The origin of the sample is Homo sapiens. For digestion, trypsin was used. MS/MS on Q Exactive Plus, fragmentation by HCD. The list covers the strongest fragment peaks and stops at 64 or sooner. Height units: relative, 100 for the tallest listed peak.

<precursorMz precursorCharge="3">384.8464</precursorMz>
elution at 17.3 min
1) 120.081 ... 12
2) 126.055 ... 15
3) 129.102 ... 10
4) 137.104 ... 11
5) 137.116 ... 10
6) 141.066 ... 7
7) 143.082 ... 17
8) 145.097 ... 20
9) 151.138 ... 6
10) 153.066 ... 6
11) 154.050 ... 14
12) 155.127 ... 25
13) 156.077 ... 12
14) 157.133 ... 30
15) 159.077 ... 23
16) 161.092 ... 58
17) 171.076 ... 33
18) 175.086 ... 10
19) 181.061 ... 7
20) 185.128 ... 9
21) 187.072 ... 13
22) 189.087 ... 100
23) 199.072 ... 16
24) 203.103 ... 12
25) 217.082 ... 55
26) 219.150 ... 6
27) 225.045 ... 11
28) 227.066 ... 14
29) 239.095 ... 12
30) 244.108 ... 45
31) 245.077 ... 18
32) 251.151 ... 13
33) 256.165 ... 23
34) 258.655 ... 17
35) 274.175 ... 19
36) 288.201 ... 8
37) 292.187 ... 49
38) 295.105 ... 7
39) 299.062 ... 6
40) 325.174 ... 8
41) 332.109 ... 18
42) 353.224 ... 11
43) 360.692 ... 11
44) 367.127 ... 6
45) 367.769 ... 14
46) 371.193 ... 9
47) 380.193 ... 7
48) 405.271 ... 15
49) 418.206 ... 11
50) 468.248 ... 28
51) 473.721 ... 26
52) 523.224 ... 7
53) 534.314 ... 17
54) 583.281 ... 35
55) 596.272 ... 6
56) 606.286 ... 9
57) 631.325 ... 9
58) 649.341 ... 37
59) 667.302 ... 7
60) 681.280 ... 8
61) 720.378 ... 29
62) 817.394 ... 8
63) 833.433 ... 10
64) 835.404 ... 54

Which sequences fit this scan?
TSEDADELHK(+8.01) (99%)

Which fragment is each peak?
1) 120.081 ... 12 [none]
2) 126.055 ... 15 [none]
3) 129.102 ... 10 [none]
4) 137.104 ... 11 [none]
5) 137.116 ... 10 [y1-H2O]
6) 141.066 ... 7 [none]
7) 143.082 ... 17 [none]
8) 145.097 ... 20 [none]
9) 151.138 ... 6 [none]
10) 153.066 ... 6 [none]
11) 154.050 ... 14 [none]
12) 155.127 ... 25 [y1]
13) 156.077 ... 12 [none]
14) 157.133 ... 30 [none]
15) 159.077 ... 23 [DA-CO internal]
16) 161.092 ... 58 [a2]
17) 171.076 ... 33 [b2-H2O]
18) 175.086 ... 10 [none]
19) 181.061 ... 7 [none]
20) 185.128 ... 9 [none]
21) 187.072 ... 13 [DA internal]
22) 189.087 ... 100 [b2]
23) 199.072 ... 16 [SE-H2O internal]
24) 203.103 ... 12 [none]
25) 217.082 ... 55 [SE internal]
26) 219.150 ... 6 [none]
27) 225.045 ... 11 [none]
28) 227.066 ... 14 [ED-H2O internal]
29) 239.095 ... 12 [none]
30) 244.108 ... 45 [none]
31) 245.077 ... 18 [ED internal]
32) 251.151 ... 13 [LH internal]
33) 256.165 ... 23 [none]
34) 258.655 ... 17 [y4-H2O²⁺]
35) 274.175 ... 19 [y2-H2O]
36) 288.201 ... 8 [none]
37) 292.187 ... 49 [y2]
38) 295.105 ... 7 [none]
39) 299.062 ... 6 [none]
40) 325.174 ... 8 [y5²⁺]
41) 332.109 ... 18 [SED internal]
42) 353.224 ... 11 [none]
43) 360.692 ... 11 [y6²⁺]
44) 367.127 ... 6 [none]
45) 367.769 ... 14 [none]
46) 371.193 ... 9 [none]
47) 380.193 ... 7 [ELH internal]
48) 405.271 ... 15 [y3]
49) 418.206 ... 11 [y7²⁺]
50) 468.248 ... 28 [none]
51) 473.721 ... 26 [y8-H2O²⁺]
52) 523.224 ... 7 [none]
53) 534.314 ... 17 [y4]
54) 583.281 ... 35 [none]
55) 596.272 ... 6 [none]
56) 606.286 ... 9 [none]
57) 631.325 ... 9 [y5-H2O]
58) 649.341 ... 37 [y5]
59) 667.302 ... 7 [none]
60) 681.280 ... 8 [none]
61) 720.378 ... 29 [y6]
62) 817.394 ... 8 [y7-H2O]
63) 833.433 ... 10 [none]
64) 835.404 ... 54 [y7]

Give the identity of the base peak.
m/z 189.087 is identified as b2, representing the first 2 residues (TS), charge 1+.